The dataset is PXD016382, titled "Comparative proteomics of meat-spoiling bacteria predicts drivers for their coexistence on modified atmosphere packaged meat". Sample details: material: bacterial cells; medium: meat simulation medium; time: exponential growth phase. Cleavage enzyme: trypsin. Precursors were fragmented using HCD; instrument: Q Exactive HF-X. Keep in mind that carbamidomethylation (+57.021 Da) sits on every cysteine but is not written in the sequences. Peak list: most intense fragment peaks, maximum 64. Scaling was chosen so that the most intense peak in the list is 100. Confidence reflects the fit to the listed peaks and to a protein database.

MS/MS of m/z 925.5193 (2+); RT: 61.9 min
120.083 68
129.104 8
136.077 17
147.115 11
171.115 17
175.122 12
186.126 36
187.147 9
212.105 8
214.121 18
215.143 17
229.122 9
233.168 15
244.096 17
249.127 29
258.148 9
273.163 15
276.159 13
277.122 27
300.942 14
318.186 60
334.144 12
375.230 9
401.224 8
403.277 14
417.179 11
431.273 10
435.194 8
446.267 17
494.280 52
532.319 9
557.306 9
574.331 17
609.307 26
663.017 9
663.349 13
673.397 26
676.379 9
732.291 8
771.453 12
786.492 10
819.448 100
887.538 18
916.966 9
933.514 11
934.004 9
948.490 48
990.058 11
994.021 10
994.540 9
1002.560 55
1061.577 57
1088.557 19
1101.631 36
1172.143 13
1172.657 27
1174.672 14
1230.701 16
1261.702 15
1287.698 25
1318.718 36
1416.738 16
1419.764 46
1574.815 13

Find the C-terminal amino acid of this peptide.
It is arginine (R).

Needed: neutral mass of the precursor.
1849.024 Da, calculated as (m/z − 1.00728) × 2.

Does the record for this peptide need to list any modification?
Yes, list deamidation on N13.

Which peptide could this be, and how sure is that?
VAFITGSLLEPIN[Deamidated]GVYR
Confidence in the match: 99%
Close rivals: none in contention

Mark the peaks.
mz,ion
819.448,y7
120.083,imm F
318.186,b3
1061.577,y9
494.280,y4
948.490,y8
1419.764,y13
1318.718,y12
609.307,y5
215.143,int(IT)
171.115,b2
136.077,imm Y
1261.702,y11
1174.672,y10
403.277,a4
771.453,b8-18
175.122,y1
431.273,b4
187.147,int(IT-28)
229.122,int(IN[Deamidated])
676.379,b7
258.148,int(GSL)
532.319,b5
435.194,int(N[Deamidated]GVY)